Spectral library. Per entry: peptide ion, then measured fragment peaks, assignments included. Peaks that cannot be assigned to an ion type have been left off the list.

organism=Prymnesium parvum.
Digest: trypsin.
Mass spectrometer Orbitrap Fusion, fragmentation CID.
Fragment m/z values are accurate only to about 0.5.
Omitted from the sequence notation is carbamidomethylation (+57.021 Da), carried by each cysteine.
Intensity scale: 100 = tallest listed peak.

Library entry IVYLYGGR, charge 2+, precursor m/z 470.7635
185.21 26 a2
213.19 35 b2
289.18 11 y3
364.66 5 y6++
376.27 11 b3
452.33 29 y4
453.20 3 y4 13C
461.78 44 precursor-H2O++
489.34 12 b4
565.32 11 y5
652.41 7 b5
728.43 100 y6
827.46 2 y7
ID confidence: 0.99

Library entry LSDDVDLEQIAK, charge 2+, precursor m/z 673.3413
201.10 21 b2
218.10 29 y2
331.11 29 y3
430.99 30 b4
459.27 48 y4
502.34 21 a5
530.36 39 b5
573.27 83 y10++
588.41 43 y5
645.26 36 b6
665.21 100 precursor-NH3++
701.27 25 y6
816.29 59 y7
ID confidence: 0.99